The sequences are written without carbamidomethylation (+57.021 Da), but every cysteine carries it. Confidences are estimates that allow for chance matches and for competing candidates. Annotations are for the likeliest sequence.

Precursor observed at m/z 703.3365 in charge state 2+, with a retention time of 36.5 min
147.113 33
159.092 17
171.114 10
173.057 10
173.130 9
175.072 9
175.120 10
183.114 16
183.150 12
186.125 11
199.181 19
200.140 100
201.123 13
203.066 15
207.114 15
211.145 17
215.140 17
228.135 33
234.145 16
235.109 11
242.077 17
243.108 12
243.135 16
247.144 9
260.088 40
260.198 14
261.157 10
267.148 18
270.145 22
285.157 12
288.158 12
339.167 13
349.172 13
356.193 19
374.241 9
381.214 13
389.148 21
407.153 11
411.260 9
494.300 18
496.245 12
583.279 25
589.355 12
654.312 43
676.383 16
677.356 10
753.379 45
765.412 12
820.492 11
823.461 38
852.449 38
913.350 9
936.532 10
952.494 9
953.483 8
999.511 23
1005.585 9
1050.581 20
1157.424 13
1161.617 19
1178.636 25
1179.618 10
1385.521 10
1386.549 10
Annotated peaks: 147.113 y1 +K; 234.145 y2 +S; 349.172 y3 +D; 496.245 y4 +F; 583.279 y5 +S; 654.312 y6 +A; 753.379 y7 +V; 852.449 y8 +V; 999.511 y9 +F; 173.057 b2 +DG; 260.088 b3 +S; 407.153 b4 +F; 242.077 b3-H2O; 389.148 b4-H2O
Peptide call: DGSFFVVASFDSK
Assignment confidence: very high
Modified residues: none; Formula: C65H92N14O21; Mass error: +1.6 ppm

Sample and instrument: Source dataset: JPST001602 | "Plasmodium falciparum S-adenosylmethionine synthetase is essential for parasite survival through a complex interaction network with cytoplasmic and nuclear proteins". Biotin labelling (50 µM); streptavidin bead enrichment; SP3 tryptic digestion; nanoLC on HSS-T3 C18 with a 40-min gradient; Orbitrap Exploris 480 positive-mode DDA Top10; label-free quantification in MaxQuant; three technical replicates. Digestion protease: trypsin. Ion dissociation was performed by HCD.